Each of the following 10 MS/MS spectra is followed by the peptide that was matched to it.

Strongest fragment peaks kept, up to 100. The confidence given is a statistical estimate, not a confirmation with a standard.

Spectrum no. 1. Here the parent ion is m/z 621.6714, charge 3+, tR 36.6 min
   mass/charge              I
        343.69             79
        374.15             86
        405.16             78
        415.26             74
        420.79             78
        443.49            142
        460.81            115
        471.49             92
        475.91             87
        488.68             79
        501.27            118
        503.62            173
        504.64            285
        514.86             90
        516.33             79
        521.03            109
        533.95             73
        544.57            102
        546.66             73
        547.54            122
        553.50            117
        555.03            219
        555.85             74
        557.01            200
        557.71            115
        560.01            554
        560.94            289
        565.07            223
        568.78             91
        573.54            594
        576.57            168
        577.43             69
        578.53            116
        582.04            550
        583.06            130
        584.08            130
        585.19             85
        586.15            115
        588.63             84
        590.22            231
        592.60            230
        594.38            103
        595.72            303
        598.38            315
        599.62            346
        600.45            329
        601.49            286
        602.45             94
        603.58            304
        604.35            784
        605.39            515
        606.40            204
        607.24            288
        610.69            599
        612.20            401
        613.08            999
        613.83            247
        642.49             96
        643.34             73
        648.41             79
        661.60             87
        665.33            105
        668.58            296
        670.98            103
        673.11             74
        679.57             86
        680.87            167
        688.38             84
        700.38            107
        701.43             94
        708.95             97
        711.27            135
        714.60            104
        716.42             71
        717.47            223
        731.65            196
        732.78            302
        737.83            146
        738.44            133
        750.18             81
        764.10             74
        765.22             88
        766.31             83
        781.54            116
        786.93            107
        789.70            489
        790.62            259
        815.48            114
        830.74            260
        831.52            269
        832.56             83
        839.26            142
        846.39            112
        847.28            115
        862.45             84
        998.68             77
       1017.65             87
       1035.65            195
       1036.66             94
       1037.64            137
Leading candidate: GEVNKTAKGFNVDLVSGK
Match confidence: 99%
Close rivals: none close
Marked peaks:
m/z 443.49: b9++
m/z 488.68: y14+++
m/z 560.01: y16+++
m/z 668.58: y13++
m/z 680.87: b13++
m/z 700.38: b7
m/z 717.47: y7
m/z 732.78: y14++
m/z 786.93: b15++
m/z 789.70: y15++
m/z 831.52: y8
m/z 832.56: y8 isotope
m/z 839.26: y16++
m/z 1035.65: y10
m/z 1036.66: y10 isotope

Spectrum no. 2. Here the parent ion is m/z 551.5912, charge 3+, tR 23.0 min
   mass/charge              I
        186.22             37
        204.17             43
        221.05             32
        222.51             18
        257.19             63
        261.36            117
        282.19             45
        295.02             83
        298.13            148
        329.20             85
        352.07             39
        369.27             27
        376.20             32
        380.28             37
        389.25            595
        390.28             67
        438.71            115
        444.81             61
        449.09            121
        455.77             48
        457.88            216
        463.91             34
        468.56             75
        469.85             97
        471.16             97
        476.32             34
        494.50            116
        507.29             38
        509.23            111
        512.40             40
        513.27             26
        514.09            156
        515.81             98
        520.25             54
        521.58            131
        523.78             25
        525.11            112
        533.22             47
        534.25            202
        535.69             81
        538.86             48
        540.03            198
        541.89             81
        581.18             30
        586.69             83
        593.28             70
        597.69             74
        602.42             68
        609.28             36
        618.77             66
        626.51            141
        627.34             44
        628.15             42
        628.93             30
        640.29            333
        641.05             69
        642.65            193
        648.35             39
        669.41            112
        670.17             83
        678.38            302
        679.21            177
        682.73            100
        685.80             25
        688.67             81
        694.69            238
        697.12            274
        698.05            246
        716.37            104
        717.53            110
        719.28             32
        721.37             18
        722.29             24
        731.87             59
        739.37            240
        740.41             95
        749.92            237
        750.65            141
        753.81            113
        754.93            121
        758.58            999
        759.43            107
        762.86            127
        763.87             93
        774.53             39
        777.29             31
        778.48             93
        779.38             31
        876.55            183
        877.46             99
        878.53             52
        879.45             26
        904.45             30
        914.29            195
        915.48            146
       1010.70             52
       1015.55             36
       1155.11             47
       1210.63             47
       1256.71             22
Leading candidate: HC[+57.0215]SQLIHHSYEGGK
Match confidence: 99%
Close rivals: none close
Marked peaks:
m/z 186.22: y2-H2O
m/z 204.17: y2
m/z 261.36: y3
m/z 298.13: b2
m/z 389.25: y7++
m/z 438.71: b7++
m/z 457.88: y8++
m/z 507.29: b8++
m/z 541.89: b9-H2O++
m/z 609.28: b5-NH3
m/z 640.29: y6
m/z 678.38: y12++
m/z 697.12: b11++
m/z 716.37: b12-H2O++
m/z 721.37: b6-H2O
m/z 739.37: b6
m/z 740.41: b6 isotope
m/z 753.81: b13++
m/z 758.58: y13++
m/z 777.29: y7
m/z 876.55: b7
m/z 877.46: b7 isotope
m/z 914.29: y8
m/z 915.48: y8 isotope

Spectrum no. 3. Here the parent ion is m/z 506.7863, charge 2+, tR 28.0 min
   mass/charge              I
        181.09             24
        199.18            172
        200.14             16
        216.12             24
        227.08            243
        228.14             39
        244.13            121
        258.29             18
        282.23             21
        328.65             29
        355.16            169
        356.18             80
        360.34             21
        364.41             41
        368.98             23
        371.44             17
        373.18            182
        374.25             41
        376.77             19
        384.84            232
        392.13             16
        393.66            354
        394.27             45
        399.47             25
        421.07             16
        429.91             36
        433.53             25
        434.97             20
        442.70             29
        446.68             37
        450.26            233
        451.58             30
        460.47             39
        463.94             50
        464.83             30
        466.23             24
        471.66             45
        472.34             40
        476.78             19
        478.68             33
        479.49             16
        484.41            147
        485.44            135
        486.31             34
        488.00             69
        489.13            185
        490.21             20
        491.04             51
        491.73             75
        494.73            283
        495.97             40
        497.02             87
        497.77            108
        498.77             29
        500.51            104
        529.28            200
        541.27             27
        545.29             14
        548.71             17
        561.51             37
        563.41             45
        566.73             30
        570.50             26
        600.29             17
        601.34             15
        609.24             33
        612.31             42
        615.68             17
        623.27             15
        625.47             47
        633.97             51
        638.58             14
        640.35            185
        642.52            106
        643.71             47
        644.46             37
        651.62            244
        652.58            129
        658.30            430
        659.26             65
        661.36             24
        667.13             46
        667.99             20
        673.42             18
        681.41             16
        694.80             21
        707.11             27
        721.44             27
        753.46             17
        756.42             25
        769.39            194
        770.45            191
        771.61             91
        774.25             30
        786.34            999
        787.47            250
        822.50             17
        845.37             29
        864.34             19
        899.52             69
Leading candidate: ILQEGVEPK
Match confidence: 99%
Close rivals: none close
Marked peaks:
m/z 199.18: a2
m/z 227.08: b2 or y2-NH3
m/z 244.13: y2
m/z 355.16: b3
m/z 373.18: y3
m/z 374.25: y3 isotope
m/z 384.84: y7-H2O++
m/z 393.66: y7++
m/z 450.26: y8++
m/z 466.23: b4-H2O
m/z 472.34: y4
m/z 497.77: parent-H2O++
m/z 529.28: y5
m/z 541.27: b5
m/z 612.31: a6
m/z 640.35: b6
m/z 658.30: y6
m/z 659.26: y6 isotope
m/z 769.39: b7
m/z 786.34: y7
m/z 787.47: y7 isotope
m/z 899.52: y8

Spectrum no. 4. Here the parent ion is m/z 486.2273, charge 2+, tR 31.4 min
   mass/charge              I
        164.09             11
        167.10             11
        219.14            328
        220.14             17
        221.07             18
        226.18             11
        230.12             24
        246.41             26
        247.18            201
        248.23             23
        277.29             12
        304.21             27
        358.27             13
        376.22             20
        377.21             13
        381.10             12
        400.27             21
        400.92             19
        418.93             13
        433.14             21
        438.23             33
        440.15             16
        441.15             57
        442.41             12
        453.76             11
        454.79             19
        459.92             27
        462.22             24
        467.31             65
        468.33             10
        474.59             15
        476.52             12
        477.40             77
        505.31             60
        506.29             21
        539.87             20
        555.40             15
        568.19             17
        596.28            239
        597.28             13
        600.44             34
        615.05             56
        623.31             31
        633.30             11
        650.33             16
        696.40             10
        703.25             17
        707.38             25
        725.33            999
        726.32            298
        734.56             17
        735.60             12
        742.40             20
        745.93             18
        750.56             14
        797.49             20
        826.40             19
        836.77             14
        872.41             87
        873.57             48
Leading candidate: VFEEYER
Match confidence: 99%
Close rivals: none close
Marked peaks:
m/z 219.14: a2
m/z 230.12: b2-NH3
m/z 247.18: b2
m/z 304.21: y2
m/z 376.22: b3
m/z 467.31: y3
m/z 468.33: y3 isotope
m/z 505.31: b4
m/z 506.29: b4 isotope
m/z 596.28: y4
m/z 597.28: y4 isotope
m/z 707.38: y5-H2O
m/z 725.33: y5
m/z 726.32: y5 isotope
m/z 797.49: b6
m/z 872.41: y6
m/z 873.57: y6 isotope

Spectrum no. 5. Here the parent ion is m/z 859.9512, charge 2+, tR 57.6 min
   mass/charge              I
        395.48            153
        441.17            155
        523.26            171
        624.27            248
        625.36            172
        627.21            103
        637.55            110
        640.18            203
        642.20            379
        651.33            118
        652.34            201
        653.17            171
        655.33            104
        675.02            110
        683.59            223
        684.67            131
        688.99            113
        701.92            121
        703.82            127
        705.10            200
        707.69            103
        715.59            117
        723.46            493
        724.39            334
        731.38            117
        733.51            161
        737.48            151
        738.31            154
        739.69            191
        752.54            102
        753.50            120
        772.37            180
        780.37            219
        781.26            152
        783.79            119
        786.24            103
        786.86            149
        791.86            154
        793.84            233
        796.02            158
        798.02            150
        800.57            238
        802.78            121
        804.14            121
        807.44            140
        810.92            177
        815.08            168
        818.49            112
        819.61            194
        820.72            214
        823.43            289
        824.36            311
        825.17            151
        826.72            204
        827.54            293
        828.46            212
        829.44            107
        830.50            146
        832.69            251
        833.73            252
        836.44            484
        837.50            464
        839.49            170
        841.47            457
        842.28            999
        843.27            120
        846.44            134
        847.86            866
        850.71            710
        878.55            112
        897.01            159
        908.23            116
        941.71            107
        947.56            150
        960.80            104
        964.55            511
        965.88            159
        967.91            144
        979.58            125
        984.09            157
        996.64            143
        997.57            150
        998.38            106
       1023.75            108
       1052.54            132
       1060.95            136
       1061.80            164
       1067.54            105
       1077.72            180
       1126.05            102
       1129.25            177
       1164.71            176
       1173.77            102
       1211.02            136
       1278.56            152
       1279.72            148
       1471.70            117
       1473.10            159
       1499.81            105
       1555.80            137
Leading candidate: [-17.0265]-QELSNSLQIAEKFTK
Match confidence: 99%
Close rivals: none close
Marked peaks:
m/z 441.17: b4
m/z 523.26: y4
m/z 624.27: b6-H2O
m/z 642.20: b6
m/z 652.34: y5
m/z 683.59: y12++
m/z 723.46: y6
m/z 738.31: b7-NH3
m/z 818.49: y7-H2O
m/z 836.44: y7
m/z 850.71: parent-H2O++
m/z 964.55: y8
m/z 1067.54: b10
m/z 1077.72: y9
m/z 1164.71: y10
m/z 1278.56: y11
m/z 1279.72: y11 isotope
m/z 1471.70: b13

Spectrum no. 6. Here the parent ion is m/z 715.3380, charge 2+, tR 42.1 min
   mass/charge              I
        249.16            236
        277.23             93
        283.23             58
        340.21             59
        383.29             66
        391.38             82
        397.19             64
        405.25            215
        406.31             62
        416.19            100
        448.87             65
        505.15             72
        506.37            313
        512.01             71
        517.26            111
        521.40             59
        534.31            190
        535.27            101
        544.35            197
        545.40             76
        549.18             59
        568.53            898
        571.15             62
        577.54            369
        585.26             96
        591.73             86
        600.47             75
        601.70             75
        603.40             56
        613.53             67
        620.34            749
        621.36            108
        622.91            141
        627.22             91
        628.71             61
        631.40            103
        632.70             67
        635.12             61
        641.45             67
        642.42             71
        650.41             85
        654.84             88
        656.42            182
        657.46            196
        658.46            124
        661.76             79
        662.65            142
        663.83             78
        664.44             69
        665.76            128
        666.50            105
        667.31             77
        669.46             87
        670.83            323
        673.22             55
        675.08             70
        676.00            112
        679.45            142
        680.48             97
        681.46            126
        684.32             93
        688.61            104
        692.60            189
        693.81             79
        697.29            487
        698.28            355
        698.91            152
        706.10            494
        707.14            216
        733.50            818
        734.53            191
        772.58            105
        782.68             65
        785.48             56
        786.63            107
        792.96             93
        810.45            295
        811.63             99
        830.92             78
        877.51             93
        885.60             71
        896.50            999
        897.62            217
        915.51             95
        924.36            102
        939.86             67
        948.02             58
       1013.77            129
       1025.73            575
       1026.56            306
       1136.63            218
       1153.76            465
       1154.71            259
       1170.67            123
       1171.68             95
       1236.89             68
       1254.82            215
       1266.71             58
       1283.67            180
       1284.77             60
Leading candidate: FEQEYLNDMIK
Match confidence: 98%
Close rivals: none close
Marked peaks:
m/z 249.16: a2
m/z 277.23: b2
m/z 391.38: y3
m/z 405.25: b3
m/z 406.31: b3 isotope
m/z 448.87: y7++
m/z 506.37: y4
m/z 517.26: b4-NH3
m/z 534.31: b4
m/z 568.53: y9-H2O++
m/z 577.54: y9++
m/z 603.40: y5-NH3
m/z 620.34: y5
m/z 621.36: y5 isotope
m/z 697.29: b5
m/z 706.10: parent-H2O++
m/z 733.50: y6
m/z 734.53: y6 isotope
m/z 810.45: b6
m/z 811.63: b6 isotope
m/z 896.50: y7
m/z 897.62: y7 isotope
m/z 924.36: b7
m/z 1025.73: y8
m/z 1026.56: y8 isotope
m/z 1136.63: y9-NH3
m/z 1153.76: y9
m/z 1154.71: y9 isotope
m/z 1170.67: b9
m/z 1171.68: b9 isotope
m/z 1266.71: b10-NH3
m/z 1283.67: b10
m/z 1284.77: b10 isotope

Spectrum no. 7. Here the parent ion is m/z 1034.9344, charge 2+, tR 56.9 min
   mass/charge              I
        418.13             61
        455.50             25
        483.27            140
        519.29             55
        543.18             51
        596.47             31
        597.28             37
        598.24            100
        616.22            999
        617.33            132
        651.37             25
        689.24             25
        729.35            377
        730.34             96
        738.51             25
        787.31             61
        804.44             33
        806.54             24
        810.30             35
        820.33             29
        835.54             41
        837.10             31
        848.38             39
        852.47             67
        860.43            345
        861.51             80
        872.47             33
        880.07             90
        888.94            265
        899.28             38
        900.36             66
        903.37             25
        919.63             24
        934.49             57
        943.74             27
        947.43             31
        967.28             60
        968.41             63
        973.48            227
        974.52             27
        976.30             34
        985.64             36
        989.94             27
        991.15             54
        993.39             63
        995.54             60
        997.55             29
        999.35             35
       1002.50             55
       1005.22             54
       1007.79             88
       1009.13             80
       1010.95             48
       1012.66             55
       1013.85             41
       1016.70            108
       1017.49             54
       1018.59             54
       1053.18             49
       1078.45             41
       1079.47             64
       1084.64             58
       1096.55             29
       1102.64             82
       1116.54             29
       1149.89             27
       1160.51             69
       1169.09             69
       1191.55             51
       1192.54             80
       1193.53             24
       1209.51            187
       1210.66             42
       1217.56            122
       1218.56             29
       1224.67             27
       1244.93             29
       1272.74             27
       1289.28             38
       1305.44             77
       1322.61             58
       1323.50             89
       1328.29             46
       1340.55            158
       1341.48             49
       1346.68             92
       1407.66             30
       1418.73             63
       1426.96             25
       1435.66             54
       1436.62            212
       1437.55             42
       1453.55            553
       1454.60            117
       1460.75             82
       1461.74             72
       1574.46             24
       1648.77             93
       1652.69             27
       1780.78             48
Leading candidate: YEQGMNEDEIMLPTFHD
Match confidence: 99%
Close rivals: none close
Marked peaks:
m/z 418.13: y3
m/z 519.29: y4
m/z 598.24: y5-H2O
m/z 616.22: y5
m/z 617.33: y5 isotope
m/z 729.35: y6
m/z 730.34: y6 isotope
m/z 852.47: b7
m/z 860.43: y7
m/z 861.51: y7 isotope
m/z 880.07: y15-H2O++
m/z 888.94: y15++
m/z 973.48: y8
m/z 974.52: y8 isotope
m/z 1078.45: b9-H2O
m/z 1079.47: b9-NH3
m/z 1084.64: y9-H2O
m/z 1096.55: b9
m/z 1102.64: y9
m/z 1191.55: b10-H2O
m/z 1192.54: b10-NH3
m/z 1193.53: b10-NH3 isotope
m/z 1209.51: b10
m/z 1210.66: b10 isotope
m/z 1217.56: y10
m/z 1218.56: y10 isotope
m/z 1322.61: b11-H2O
m/z 1323.50: b11-NH3
m/z 1340.55: b11
m/z 1341.48: b11 isotope
m/z 1346.68: y11
m/z 1435.66: b12-H2O
m/z 1436.62: b12-NH3
m/z 1437.55: b12-NH3 isotope
m/z 1453.55: b12
m/z 1454.60: b12 isotope
m/z 1460.75: y12
m/z 1461.74: y12 isotope
m/z 1648.77: y14
m/z 1780.78: b15-H2O

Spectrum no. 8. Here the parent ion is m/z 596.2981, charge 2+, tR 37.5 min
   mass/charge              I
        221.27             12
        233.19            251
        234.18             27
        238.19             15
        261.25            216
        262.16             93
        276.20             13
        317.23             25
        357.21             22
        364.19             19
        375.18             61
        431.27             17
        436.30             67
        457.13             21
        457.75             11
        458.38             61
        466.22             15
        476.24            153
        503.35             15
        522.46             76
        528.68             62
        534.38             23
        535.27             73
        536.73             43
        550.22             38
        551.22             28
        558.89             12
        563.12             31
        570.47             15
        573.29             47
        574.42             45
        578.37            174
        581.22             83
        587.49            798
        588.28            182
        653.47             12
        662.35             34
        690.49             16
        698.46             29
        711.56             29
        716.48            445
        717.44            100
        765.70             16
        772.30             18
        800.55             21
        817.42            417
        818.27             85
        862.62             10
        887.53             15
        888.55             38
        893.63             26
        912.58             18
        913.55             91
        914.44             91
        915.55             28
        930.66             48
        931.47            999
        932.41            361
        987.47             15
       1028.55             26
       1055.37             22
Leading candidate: FINTPEDLDK
Match confidence: 99%
Close rivals: none close
Marked peaks:
m/z 233.19: a2
m/z 261.25: b2
m/z 262.16: y2
m/z 458.38: b4-H2O
m/z 476.24: b4
m/z 573.29: b5
m/z 587.49: parent-H2O++
m/z 698.46: y6-H2O
m/z 716.48: y6
m/z 717.44: y6 isotope
m/z 817.42: y7
m/z 818.27: y7 isotope
m/z 913.55: b8-NH3 or y8-H2O
m/z 931.47: y8
m/z 932.41: y8 isotope
m/z 1028.55: b9-NH3

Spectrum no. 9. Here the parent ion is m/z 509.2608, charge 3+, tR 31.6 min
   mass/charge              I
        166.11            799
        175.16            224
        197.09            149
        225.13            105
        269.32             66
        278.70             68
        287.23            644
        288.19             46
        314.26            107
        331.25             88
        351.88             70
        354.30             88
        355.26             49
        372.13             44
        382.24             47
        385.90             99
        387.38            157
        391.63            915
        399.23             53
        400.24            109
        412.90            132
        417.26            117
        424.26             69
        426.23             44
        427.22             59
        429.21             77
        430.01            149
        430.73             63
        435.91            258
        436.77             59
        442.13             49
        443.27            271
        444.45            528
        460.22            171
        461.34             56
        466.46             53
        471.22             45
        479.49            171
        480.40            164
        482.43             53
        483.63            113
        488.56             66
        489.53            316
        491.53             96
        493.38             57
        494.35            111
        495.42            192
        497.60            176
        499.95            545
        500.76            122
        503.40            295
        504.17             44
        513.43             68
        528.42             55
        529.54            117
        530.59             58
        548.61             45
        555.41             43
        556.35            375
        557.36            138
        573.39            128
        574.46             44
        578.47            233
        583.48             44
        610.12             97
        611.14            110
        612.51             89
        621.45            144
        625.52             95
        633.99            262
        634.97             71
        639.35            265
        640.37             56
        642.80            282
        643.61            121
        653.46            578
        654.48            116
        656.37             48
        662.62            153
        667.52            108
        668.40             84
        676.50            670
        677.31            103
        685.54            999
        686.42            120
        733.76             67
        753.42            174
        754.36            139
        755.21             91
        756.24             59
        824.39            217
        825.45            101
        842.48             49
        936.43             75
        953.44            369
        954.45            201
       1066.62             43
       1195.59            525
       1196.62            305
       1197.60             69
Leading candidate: [-17.0265]-QLERENAELERR
Match confidence: 99%
Close rivals: none close
Marked peaks:
m/z 166.11: y2++
m/z 175.16: y1
m/z 197.09: a2
m/z 225.13: b2
m/z 287.23: y4++
m/z 314.26: y2-NH3
m/z 331.25: y2
m/z 351.88: y5++
m/z 354.30: b3
m/z 387.38: y6++
m/z 391.63: y9+++
m/z 412.90: b7++
m/z 443.27: y3-NH3
m/z 444.45: y7++
m/z 460.22: y3
m/z 461.34: y3 isotope
m/z 499.95: y8-H2O++
m/z 503.40: parent-H2O+++
m/z 555.41: y4-H2O
m/z 556.35: y4-NH3
m/z 557.36: y4-NH3 isotope
m/z 573.39: y4
m/z 574.46: y4 isotope
m/z 639.35: b5
m/z 640.37: b5 isotope
m/z 667.52: b11-H2O++
m/z 676.50: b11++
m/z 753.42: b6
m/z 824.39: b7
m/z 825.45: b7 isotope
m/z 936.43: b8-NH3
m/z 953.44: b8
m/z 954.45: b8 isotope
m/z 1066.62: b9
m/z 1195.59: b10
m/z 1196.62: b10 isotope

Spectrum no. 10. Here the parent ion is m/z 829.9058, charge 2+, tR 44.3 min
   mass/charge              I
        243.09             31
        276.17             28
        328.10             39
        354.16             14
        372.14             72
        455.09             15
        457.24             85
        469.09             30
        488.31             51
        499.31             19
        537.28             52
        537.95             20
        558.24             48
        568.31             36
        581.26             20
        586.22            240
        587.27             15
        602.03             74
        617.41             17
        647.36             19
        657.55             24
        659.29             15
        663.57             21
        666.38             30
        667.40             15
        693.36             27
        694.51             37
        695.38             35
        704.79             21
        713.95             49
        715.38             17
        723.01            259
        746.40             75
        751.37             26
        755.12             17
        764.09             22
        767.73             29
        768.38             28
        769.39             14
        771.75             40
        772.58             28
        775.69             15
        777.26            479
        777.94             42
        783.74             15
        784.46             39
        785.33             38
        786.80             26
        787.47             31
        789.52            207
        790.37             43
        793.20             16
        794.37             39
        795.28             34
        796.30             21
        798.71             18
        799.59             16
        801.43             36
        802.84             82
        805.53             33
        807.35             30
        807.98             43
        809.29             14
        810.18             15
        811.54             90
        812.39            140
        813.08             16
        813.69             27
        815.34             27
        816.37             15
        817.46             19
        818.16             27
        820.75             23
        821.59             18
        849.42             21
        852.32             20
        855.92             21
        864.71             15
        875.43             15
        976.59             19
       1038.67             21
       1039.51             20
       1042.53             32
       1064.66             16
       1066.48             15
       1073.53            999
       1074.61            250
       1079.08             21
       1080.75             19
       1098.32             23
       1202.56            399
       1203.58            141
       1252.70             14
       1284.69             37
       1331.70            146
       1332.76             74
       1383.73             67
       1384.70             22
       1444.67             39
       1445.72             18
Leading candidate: DVLEEPTEEELVEK
Match confidence: 99%
Close rivals: none close
Marked peaks:
m/z 276.17: y2
m/z 328.10: b3
m/z 457.24: b4
m/z 488.31: y4
m/z 537.28: y9++
m/z 558.24: a5
m/z 568.31: b5-H2O
m/z 586.22: b5
m/z 587.27: b5 isotope
m/z 723.01: y12++
m/z 746.40: y6
m/z 784.46: b7
m/z 1042.53: b9
m/z 1073.53: y9
m/z 1074.61: y9 isotope
m/z 1202.56: y10
m/z 1203.58: y10 isotope
m/z 1284.69: b11
m/z 1331.70: y11
m/z 1332.76: y11 isotope
m/z 1383.73: b12
m/z 1384.70: b12 isotope
m/z 1444.67: y12
m/z 1445.72: y12 isotope

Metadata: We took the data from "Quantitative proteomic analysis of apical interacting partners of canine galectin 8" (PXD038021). Source organism: Canis lupus familiaris. Sample conditions: treatment: GST-galectin 8 pull-down; extract: apical biotinylation and two-step affinity purification. Digestion: trypsin. Recorded with CID fragmentation (instrument: LTQ Orbitrap Elite). MS2 resolution: low (0.5 m/z tolerance).